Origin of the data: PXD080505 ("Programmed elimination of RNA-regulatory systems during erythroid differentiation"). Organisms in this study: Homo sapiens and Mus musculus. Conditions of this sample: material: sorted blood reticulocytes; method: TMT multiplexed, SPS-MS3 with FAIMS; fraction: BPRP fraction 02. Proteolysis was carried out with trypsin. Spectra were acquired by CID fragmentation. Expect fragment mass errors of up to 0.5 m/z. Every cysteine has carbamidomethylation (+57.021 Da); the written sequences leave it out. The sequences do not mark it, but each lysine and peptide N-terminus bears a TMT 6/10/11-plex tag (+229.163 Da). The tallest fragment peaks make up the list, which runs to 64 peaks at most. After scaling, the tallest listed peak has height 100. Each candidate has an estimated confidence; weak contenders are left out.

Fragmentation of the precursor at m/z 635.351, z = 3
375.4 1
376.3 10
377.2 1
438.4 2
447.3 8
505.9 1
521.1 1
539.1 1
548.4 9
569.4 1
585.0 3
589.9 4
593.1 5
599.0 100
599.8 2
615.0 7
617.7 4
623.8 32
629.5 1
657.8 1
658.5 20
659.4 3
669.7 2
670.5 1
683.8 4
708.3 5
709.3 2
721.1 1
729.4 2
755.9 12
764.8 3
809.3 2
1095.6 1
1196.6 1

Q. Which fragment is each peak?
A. 376.3 = y_1 | 447.3 = y_2 | 548.4 = y_3 | 708.3 = y_4 | 623.8 = y_9²⁺ | 658.5 = b_4 | 1095.6 = b_8 | 599.0 = b_9²⁺ | 764.8 = b_12²⁺ | 615.0 = y_9-H2O²⁺ | 438.4 = b_2-H2O | 589.9 = b_9-H2O²⁺ | 669.7 = b_10-H2O²⁺ | 755.9 = b_12-H2O²⁺ | 377.2 = y_1+i | 659.4 = b_4+i | 709.3 = y_4+i

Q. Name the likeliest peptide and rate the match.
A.
- LLAMPPNETCTAK (99%)

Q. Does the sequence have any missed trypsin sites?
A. None were missed.

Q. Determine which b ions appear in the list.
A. b4, b8, b9 and b12.